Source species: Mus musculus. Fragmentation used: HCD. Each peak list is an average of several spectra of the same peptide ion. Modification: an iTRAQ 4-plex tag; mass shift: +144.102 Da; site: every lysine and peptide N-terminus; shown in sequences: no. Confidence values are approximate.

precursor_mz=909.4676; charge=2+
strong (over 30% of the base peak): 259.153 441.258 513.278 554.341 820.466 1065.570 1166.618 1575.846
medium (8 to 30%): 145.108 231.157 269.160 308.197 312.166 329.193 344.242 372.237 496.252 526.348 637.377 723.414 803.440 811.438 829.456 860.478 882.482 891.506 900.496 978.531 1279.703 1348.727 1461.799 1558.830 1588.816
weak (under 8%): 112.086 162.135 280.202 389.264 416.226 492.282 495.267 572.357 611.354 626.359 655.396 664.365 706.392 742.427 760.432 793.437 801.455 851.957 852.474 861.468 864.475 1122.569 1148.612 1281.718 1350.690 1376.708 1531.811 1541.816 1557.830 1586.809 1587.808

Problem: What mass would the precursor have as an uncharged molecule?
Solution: Result 1816.921 Da; calc: (m/z − 1.00728) × 2.

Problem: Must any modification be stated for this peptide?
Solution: Yes. To report: phosphorylation on S3.

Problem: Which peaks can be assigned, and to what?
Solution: y3 (329.193) | y4 (416.226) | y5 (513.278) | y6 (626.359) | y7 (723.414) | y8 (820.466) | y9 (891.506) | y10 (978.531) | y11 (1065.570) | y12 (1166.618) | y13 (1279.703) | b1 (259.153) | b2 (372.237) | b14 (1586.809) | y3-NH3 (312.166) | y5-H2O (495.267) | y5-NH3 (496.252) | y7-NH3 (706.392) | y8-NH3 (803.440) | y12-H2O (1148.612) | y14-H3PO4 (1348.727) | y15-H3PO4 (1461.799) | b3-H3PO4 (441.258) | b4-H3PO4 (554.341) | b5-H3PO4 (655.396) | b6-H3PO4 (742.427) | b7-H3PO4 (829.456) | a1 (231.157) | a2 (344.242) | precursor-H3PO4++ (860.478) | PPL internal (308.197) | PPLPS internal (492.282) | immonium R-NH3 (112.086) | whole tag (145.108) | b14 iso1 (1587.808) | b14 iso2 (1588.816)

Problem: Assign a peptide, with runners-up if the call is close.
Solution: NLS[+79.9663]LTSSAPPLPSPGR
How sure: 99%
Also possible: none found

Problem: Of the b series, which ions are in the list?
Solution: b1, b2 and b14.

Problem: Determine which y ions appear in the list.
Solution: y3, y4, y5, y6, y7, y8, y9, y10, y11, y12 and y13.

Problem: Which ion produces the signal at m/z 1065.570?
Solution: The signal at m/z 1065.570 corresponds to y11, namely the last 11 residues (SSAPPLPSPGR), charge 1+.

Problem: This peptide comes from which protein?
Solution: WAS/WASL-interacting protein family member 1 (Wipf1, Q8K1I7), residues 328 to 343.